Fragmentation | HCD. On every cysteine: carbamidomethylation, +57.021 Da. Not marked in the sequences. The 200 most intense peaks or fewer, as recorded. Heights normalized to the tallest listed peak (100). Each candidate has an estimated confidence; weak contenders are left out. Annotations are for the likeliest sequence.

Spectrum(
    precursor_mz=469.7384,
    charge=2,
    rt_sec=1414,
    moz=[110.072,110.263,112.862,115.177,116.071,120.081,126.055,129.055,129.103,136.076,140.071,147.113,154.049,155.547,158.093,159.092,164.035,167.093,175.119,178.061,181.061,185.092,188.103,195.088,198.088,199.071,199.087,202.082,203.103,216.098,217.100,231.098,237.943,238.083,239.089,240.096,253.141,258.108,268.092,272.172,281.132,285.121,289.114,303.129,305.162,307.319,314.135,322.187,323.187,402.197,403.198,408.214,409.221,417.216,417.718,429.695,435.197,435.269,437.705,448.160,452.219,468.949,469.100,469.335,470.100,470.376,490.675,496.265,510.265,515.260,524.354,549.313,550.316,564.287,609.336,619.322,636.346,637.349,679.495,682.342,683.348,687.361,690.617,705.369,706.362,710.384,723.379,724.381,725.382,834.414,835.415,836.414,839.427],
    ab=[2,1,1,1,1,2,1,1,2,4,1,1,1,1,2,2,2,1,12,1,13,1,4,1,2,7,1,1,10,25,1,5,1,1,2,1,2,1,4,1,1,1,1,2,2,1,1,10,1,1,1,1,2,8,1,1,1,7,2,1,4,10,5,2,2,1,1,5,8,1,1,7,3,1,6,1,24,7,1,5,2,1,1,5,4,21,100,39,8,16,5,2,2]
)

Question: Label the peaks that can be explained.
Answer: 120.081 (immonium F), 158.093 (y1-17), 175.119 (y1), 188.103 (a2), 198.088 (b2-18), 199.071 (b2-17), 202.082 (internal SN), 216.098 (b2), 217.100 (b2 isotope), 285.121 (b3-18), 289.114 (internal SSN), 303.129 (b3), 305.162 (y2-17), 322.187 (y2), 323.187 (y2 isotope), 402.197 (internal SSNL), 417.216 (y7-18(2+)), 417.718 (y7-18(2+) isotope), 435.269 (y3), 549.313 (y4), 550.316 (y4 isotope), 619.322 (y5-17), 636.346 (y5), 637.349 (y5 isotope), 705.369 (y6-18), 723.379 (y6), 724.381 (y6 isotope), 725.382 (y6 2nd isotope), 834.414 (y7-17), 835.415 (y7-17 isotope), 836.414 (y7-17 2nd isotope)

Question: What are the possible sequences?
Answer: SQSSNLFR
Estimated confidence: 0.99